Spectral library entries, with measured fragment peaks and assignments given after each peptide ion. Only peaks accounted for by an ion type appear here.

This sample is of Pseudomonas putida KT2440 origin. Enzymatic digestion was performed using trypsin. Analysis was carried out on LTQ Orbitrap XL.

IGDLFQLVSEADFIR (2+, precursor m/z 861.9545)
1324.683,0.46[y11] 1177.614,0.69[y10]
1160.597,0.14[y10-NH3] 1049.558,0.77[y9]
936.477,0.90[y8] 837.407,1.00[y7]
750.374,0.08[y6] 674.345,0.09[b6]
621.335,0.15[y5] 435.268,0.21[y3]
433.206,0.20[GDLF internal] 399.224,0.07[b4]
389.220,0.08[LFQ internal] 371.227,0.21[a4]
286.139,0.95[b3] 276.133,0.11[FQ internal]
261.159,0.06[LF internal] 233.163,0.03[LF-CO internal]
175.119,0.13[y1] 120.081,0.12[imm F]
How sure: high